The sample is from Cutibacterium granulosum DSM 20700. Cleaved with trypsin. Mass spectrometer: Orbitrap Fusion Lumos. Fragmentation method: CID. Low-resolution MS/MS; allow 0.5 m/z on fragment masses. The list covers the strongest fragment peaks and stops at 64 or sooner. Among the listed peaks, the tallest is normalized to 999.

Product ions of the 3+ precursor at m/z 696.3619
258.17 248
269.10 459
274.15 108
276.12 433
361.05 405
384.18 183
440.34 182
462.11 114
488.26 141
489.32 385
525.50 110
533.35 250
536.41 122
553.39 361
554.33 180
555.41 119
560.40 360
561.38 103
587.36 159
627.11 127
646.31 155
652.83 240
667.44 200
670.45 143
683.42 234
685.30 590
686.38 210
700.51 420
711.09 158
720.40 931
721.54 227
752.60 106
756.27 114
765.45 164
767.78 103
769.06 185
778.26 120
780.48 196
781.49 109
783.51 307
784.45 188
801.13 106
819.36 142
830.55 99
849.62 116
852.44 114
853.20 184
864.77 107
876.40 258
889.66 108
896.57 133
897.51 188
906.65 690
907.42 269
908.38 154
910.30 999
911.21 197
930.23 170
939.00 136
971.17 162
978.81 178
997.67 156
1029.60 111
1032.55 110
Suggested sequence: MHDGLLLFTYLHLAADEK
Reliability: 99%
Elemental formula: C96H147N23O27S | Precursor error: +3.9 ppm | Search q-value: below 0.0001 | Protein: Alanine dehydrogenase (H641_02918, U1F0M3) | Order not shown by the fragments: G4-L5, F8-Y10, H12-L13, A14-D16
Ions assigned: y2 276.12; y5 533.35; y7 783.51; y8 896.57; y12²⁺ 711.09; y13²⁺ 767.78; y16²⁺ 910.30; y17²⁺ 978.81; b2 269.10; b3 384.18; b6 667.44; b7 780.48; b13²⁺ 778.26; b16²⁺ 906.65; b17²⁺ 971.17; y2-H2O 258.17; y7-H2O 765.45; b11²⁺ or y17³⁺ 652.83; b7 M+1 781.49; y7 M+1 784.45